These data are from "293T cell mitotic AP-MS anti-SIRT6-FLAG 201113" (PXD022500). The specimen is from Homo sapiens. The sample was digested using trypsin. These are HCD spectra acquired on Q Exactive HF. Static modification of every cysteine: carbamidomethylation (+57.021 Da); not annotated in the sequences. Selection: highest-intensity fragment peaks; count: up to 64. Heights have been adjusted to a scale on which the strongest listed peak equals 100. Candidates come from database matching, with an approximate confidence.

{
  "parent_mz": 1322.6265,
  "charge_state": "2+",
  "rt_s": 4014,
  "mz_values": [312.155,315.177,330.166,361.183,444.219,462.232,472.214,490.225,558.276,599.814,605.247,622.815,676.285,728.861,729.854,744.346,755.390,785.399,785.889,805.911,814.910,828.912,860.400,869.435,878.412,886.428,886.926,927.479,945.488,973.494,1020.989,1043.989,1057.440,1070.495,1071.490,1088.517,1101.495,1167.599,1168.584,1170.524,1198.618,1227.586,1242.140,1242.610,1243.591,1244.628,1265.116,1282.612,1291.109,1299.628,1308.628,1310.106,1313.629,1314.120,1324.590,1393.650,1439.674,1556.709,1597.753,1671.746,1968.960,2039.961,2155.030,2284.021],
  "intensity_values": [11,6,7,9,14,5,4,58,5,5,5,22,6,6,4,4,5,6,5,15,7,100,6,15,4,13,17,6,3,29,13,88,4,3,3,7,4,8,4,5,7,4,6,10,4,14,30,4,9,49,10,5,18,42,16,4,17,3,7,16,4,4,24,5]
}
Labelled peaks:
312.155: b3-H2O
330.166: b3
361.183: y3
472.214: y4-H2O
490.225: y4
558.276: b5
605.247: y5
622.815: y11(2+)
676.285: y6
728.861: y13(2+)
744.346: b6
785.399: y14(2+)
828.912: y15(2+)
860.400: y8
886.428: y16(2+)
886.926: y16(2+) isotope
973.494: y9
1043.989: y18(2+)
1057.440: b9-H2O
1070.495: y10-H2O
1071.490: y10-NH3
1088.517: y10
1101.495: y19(2+)
1170.524: b10-H2O
1227.586: y11-NH3
1244.628: y11
1265.116: y22(2+)
1313.629: parent-H2O(2+)
1314.120: parent-NH3(2+)
1439.674: y13-NH3
1556.709: b13
1671.746: b14
1968.960: b17
2039.961: b18
2155.030: b19
2284.021: b20
Leading candidate: DTILDWEDSLPDRDLALADEAS(fo)R (confidence 0.85) or other (confidence 0.15)
Modifications: formylation on S22; Elemental formula: C112H174N30O44; Calculated monoisotopic mass: 2643.2300 Da; Bonds covered: 17 of 22; Organism: Homo sapiens; Order taken from the database: T2-I3, P11-D12, A16-L17, A21-R23